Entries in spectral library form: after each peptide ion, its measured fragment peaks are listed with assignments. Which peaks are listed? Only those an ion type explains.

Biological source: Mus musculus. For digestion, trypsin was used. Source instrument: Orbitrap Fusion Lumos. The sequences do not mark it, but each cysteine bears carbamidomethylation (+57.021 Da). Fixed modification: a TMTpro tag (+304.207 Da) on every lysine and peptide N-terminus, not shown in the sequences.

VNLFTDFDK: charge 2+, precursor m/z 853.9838
[
• '120.080' '39' immonium F
• '305.214' '64' intact tag
• '376.287' '33' a1
• '404.282' '47' b1
• '451.319' '100' y1
• '518.325' '44' b2
• '566.347' '14' y2
• '603.413' '23' a3
• '631.409' '30' b3
• '713.413' '14' y3
• '750.482' '13' a4
• '778.478' '13' b4
• '828.444' '8' y4
• '929.487' '11' y5
• '994.552' '15' b6
• '1076.554' '13' y6
• '1256.647' '6' b8
• '1286.654' '6' y8-NH3
]
Match confidence: 99%

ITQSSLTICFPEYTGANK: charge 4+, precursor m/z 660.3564
[
• '120.080' '40' immonium F
• '136.075' '53' immonium Y
• '159.076' '8' int TG
• '187.144' '16' int LT-CO
• '197.128' '9' int LT-H2O
• '199.107' '21' int PE-CO
• '215.139' '13' int LT
• '227.102' '48' int PE
• '274.121' '8' int IC
• '280.111' '31' int CF-CO
• '305.214' '60' intact tag
• '308.106' '10' int CF
• '375.169' '7' int TIC
• '390.165' '20' int PEY
• '390.303' '24' a1
• '418.298' '96' b1
• '451.319' '100' y1
• '501.335' '43' b2-H2O
• '519.345' '43' b2
• '548.336' '13' y2-NH3
• '565.362' '54' y2
• '629.393' '33' b3-H2O
• '636.399' '17' y3
• '647.404' '59' b3
• '693.420' '37' y4
• '716.425' '39' b4-H2O
• '734.435' '34' b4
• '793.472' '7' a5
• '794.468' '26' y5
• '803.456' '59' b5-H2O
• '821.467' '45' b5
• '916.539' '10' b6-H2O
• '934.550' '13' b6
• '957.530' '11' y6
• '1017.587' '39' b7-H2O
• '1035.599' '24' b7
• '1183.625' '12' y8
]
Match confidence: 99%

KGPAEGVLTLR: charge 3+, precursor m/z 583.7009
[
• '158.092' '11' y1-NH3
• '175.119' '62' y1
• '288.203' '9' y2
• '305.214' '30' intact tag
• '481.817' '8' b4(2+)
• '658.424' '52' y6
• '737.516' '15' b1
• '787.467' '10' y7
• '794.538' '8' b2
• '955.556' '26' y9
• '1012.577' '71' y10
• '1091.672' '12' b5
• '1148.691' '42' b6
• '1219.766' '17' a7
• '1247.760' '37' b7
• '1360.845' '19' b8
• '1443.879' '21' b9-H2O
• '1749.087' '100' parent
]
Match confidence: 99%